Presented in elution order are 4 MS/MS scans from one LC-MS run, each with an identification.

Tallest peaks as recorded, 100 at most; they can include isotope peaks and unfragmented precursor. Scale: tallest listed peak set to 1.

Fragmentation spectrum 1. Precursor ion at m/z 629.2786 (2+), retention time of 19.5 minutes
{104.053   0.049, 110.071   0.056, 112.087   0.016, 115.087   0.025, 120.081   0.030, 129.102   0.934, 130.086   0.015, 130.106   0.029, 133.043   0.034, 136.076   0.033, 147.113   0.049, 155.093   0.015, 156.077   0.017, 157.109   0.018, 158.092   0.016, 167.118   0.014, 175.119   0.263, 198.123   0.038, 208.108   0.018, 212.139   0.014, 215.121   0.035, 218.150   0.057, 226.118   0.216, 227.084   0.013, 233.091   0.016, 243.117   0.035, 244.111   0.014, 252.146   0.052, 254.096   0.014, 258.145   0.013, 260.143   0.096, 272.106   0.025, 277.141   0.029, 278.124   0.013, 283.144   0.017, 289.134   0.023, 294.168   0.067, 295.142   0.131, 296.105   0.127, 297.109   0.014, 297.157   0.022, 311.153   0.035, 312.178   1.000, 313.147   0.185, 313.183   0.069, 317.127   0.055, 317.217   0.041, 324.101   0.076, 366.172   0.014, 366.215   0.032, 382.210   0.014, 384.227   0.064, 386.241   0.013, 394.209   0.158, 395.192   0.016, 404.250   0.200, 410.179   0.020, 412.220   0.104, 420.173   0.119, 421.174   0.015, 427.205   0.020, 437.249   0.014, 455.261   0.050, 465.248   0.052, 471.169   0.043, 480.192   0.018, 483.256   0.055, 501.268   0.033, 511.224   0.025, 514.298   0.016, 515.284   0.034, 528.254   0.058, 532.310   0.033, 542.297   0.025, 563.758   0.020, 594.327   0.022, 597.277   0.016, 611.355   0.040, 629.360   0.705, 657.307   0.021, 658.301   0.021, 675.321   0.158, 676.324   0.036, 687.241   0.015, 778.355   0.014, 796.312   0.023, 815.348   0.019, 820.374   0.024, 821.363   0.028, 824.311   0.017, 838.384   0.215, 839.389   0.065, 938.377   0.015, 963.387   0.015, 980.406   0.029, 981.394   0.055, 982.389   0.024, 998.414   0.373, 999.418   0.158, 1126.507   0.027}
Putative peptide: MKC[Carbamidomethyl]YFTDHR
Conf.: 0.99
Monoisotopic mass: 1256.5430 Da
Precursor mass error: -0.3 ppm
Explained intensity: 47%
Neutral mass: 1256.543 Da
Peak annotations: 104.053 (Imm-M), 110.071 (Imm-H), 112.087 (Imm-R-NH3), 120.081 (Imm-F), 133.043 (Imm-C(cam)), 136.076 (Imm-Y), 157.109 (y1-H2O), 158.092 (y1-NH3), 175.119 (y1), 243.117 (b2-NH3), 260.143 (b2), 289.134 (int. KC[Carbamidomethyl]), 294.168 (y2-H2O), 296.105 (int. C[Carbamidomethyl]Y-CO), 297.109 (int. C[Carbamidomethyl]Y-CO 13C), 312.178 (y2), 313.183 (y2 13C), 324.101 (int. C[Carbamidomethyl]Y), 410.179 (y3-NH3), 420.173 (b3), 421.174 (b3 13C), 427.205 (y3), 471.169 (int. C[Carbamidomethyl]YF), 511.224 (y4-NH3), 528.254 (y4), 563.758 (y8++), 657.307 (y5-H2O), 675.321 (y5), 676.324 (y5 13C), 820.374 (y6-H2O), 821.363 (y6-NH3), 838.384 (y6), 839.389 (y6 13C), 980.406 (y7-H2O), 981.394 (y7-NH3), 998.414 (y7), 999.418 (y7 13C), 1126.507 (y8)

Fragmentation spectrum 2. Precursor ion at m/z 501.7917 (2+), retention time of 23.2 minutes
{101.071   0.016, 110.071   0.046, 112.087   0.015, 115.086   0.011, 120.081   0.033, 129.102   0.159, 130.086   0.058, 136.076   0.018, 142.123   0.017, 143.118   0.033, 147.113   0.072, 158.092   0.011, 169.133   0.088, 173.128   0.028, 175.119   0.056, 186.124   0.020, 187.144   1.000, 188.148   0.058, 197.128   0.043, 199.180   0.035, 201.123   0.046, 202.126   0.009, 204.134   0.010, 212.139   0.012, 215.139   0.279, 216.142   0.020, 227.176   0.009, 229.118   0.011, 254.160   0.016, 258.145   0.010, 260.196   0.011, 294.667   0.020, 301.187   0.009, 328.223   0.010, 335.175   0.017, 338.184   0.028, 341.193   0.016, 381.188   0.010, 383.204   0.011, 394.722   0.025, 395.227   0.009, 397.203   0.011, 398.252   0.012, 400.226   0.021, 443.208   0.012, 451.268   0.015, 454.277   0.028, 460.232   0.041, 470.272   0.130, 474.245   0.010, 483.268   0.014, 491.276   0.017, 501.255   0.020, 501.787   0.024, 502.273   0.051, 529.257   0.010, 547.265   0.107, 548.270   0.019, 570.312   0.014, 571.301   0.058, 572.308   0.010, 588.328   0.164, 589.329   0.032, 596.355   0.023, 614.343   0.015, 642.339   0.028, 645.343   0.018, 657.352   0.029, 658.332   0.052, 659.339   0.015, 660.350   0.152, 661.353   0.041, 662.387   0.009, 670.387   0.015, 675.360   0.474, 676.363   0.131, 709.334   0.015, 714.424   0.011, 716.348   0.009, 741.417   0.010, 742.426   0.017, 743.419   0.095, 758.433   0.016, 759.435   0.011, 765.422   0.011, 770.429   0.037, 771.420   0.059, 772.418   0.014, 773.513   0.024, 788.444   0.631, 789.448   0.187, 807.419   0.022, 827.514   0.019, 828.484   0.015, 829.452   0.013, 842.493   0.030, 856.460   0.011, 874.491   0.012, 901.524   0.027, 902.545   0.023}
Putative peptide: TLISPRGMK
Conf.: 0.98
Monoisotopic mass: 1001.5692 Da
Precursor mass error: -0.3 ppm
Explained intensity: 71%
Neutral mass: 1001.569 Da
Peak annotations: 112.087 (Imm-R-NH3), 129.102 (y1-H2O), 130.086 (y1-NH3), 147.113 (y1), 173.128 (int. IS-CO), 187.144 (a2), 188.148 (a2 13C), 197.128 (b2-H2O), 199.180 (int. LI-CO), 201.123 (int. IS), 202.126 (int. IS 13C), 215.139 (b2), 216.142 (b2 13C), 227.176 (int. LI), 254.160 (int. PR), 294.667 (y5++), 328.223 (b3), 335.175 (y3), 338.184 (y6++), 341.193 (int. SPR), 394.722 (y7++), 395.227 (y7++ 13C), 451.268 (y8++), 454.277 (int. ISPR), 474.245 (y4-NH3), 491.276 (y4), 571.301 (y5-NH3), 572.308 (y5-NH3 13C), 588.328 (y5), 589.329 (y5 13C), 657.352 (y6-H2O), 658.332 (y6-NH3), 659.339 (y6-NH3 13C), 675.360 (y6), 676.363 (y6 13C), 770.429 (y7-H2O), 771.420 (y7-NH3), 772.418 (y7-NH3 13C), 788.444 (y7), 789.448 (y7 13C), 901.524 (y8)

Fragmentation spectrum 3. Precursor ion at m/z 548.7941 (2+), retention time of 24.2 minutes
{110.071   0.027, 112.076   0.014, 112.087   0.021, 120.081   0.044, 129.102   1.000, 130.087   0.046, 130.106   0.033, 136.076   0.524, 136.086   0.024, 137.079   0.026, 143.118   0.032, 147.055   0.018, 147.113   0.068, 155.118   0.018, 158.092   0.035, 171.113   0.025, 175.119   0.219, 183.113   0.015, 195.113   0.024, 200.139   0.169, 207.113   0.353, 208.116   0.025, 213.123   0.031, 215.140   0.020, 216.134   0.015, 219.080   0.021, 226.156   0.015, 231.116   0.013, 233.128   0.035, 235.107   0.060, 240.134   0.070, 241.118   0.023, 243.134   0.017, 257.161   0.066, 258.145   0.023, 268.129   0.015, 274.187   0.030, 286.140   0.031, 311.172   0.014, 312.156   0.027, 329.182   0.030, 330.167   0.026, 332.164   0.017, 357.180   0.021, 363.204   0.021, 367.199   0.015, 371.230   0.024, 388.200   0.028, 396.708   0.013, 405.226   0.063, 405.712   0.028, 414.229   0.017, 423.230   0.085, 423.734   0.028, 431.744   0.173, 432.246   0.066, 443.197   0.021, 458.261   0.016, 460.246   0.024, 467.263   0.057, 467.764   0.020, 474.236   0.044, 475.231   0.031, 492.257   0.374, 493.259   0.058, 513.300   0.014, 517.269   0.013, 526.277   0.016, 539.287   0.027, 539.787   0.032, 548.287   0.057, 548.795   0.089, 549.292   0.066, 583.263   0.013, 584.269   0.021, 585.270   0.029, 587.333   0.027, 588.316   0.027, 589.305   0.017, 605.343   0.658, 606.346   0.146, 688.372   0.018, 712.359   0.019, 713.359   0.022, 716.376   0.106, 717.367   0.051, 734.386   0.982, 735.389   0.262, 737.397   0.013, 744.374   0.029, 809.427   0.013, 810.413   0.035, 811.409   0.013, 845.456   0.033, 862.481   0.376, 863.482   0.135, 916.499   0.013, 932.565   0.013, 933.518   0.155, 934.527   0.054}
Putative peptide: YAKELSMVR
Conf.: 0.99
Monoisotopic mass: 1095.5747 Da
Precursor mass error: -0.9 ppm
Explained intensity: 74%
Neutral mass: 1095.574 Da
Peak annotations: 112.087 (Imm-R-NH3), 136.076 (Imm-Y), 137.079 (Imm-Y 13C), 158.092 (y1-NH3), 175.119 (y1), 200.139 (int. AK), 207.113 (a2), 208.116 (a2 13C), 215.140 (int. EL-CO), 219.080 (int. SM), 231.116 (int. MV), 235.107 (b2), 240.134 (int. KE-H2O), 243.134 (int. EL), 257.161 (y2-NH3), 258.145 (int. KE), 274.187 (y2), 311.172 (int. AKE-H2O), 312.156 (int. ELS-H2O), 329.182 (int. AKE), 330.167 (int. ELS), 332.164 (int. LSM), 363.204 (b3), 371.230 (int. KEL), 388.200 (y3-NH3), 405.226 (y3), 423.230 (y7-NH3++), 423.734 (y7-NH3++ 13C), 431.744 (y7++), 432.246 (y7++ 13C), 458.261 (y8-H2O++), 467.263 (y8++), 467.764 (y8++ 13C), 474.236 (b4-H2O), 475.231 (y4-NH3), 492.257 (y4), 493.259 (y4 13C), 539.787 (p-H2O++), 548.795 (p++), 549.292 (p++ 13C), 587.333 (y5-H2O), 588.316 (y5-NH3), 605.343 (y5), 606.346 (y5 13C), 716.376 (y6-H2O), 734.386 (y6), 735.389 (y6 13C), 845.456 (y7-NH3), 862.481 (y7), 863.482 (y7 13C), 916.499 (y8-NH3), 933.518 (y8), 934.527 (y8 13C)

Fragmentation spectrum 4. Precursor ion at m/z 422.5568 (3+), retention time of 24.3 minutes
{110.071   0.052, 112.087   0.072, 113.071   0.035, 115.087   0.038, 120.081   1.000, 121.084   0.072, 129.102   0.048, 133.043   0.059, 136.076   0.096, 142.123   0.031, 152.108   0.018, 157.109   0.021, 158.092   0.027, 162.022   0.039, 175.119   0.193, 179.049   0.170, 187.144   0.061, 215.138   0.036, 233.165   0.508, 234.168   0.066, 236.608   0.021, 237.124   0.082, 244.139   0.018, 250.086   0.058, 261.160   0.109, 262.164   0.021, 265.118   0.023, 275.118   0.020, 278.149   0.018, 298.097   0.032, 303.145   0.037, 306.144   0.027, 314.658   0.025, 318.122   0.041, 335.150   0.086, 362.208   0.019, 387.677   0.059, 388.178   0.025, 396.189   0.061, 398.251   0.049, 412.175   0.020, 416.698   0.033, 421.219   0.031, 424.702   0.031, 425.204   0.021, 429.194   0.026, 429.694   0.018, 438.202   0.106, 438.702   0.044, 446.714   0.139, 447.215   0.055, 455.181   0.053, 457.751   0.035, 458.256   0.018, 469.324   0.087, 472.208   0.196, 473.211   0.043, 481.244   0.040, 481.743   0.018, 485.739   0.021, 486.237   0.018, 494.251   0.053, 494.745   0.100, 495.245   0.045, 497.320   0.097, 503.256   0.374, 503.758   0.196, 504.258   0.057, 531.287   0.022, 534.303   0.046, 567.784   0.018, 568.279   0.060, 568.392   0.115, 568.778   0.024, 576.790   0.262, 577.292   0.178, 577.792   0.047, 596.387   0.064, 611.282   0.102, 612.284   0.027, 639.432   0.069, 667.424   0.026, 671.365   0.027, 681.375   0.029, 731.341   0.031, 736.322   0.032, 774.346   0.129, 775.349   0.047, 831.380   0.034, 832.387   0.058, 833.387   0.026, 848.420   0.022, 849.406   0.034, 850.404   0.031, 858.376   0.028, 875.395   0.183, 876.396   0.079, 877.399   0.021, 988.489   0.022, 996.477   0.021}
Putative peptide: LFLTYRHC[Carbamidomethyl]R
Conf.: 0.99
Monoisotopic mass: 1264.6499 Da
Precursor mass error: -1.0 ppm
Explained intensity: 77%
Neutral mass: 1264.649 Da
Peak annotations: 110.071 (Imm-H), 112.087 (Imm-R-NH3), 120.081 (Imm-F), 121.084 (Imm-F 13C), 133.043 (Imm-C(cam)), 136.076 (Imm-Y), 157.109 (y1-H2O), 158.092 (y1-NH3), 175.119 (y1), 187.144 (int. LT-CO), 215.138 (int. LT), 233.165 (a2), 234.168 (a2 13C), 236.608 (y3++), 237.124 (int. TY-CO), 261.160 (b2), 262.164 (b2 13C), 265.118 (int. TY), 298.097 (int. HC[Carbamidomethyl]), 306.144 (y4-NH3++), 314.658 (y4++), 318.122 (y2-NH3), 335.150 (y2), 362.208 (int. FLT), 387.677 (y5-NH3++), 388.178 (y5-NH3++ 13C), 396.189 (y5++), 421.219 (int. TYR), 438.202 (y6-NH3++), 438.702 (y6-NH3++ 13C), 446.714 (y6++), 447.215 (y6++ 13C), 455.181 (y3-NH3), 457.751 (b7-NH3++), 458.256 (b7-NH3++ 13C), 472.208 (y3), 473.211 (y3 13C), 494.251 (y7-H2O++), 494.745 (y7-NH3++), 495.245 (y7-NH3++ 13C), 503.256 (y7++), 503.758 (y7++ 13C), 504.258 (y7++ 13C2), 534.303 (int. LTYR), 567.784 (y8-H2O++), 568.279 (y8-NH3++), 568.778 (y8-NH3++ 13C), 576.790 (y8++), 577.292 (y8++ 13C), 577.792 (y8++ 13C2), 611.282 (y4-NH3), 612.284 (y4-NH3 13C), 774.346 (y5-NH3), 775.349 (y5-NH3 13C), 875.395 (y6-NH3), 876.396 (y6-NH3 13C), 877.399 (y6-NH3 13C2)

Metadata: Which fragmentation method? HCD. No biological sample was used; the peptides were synthesised.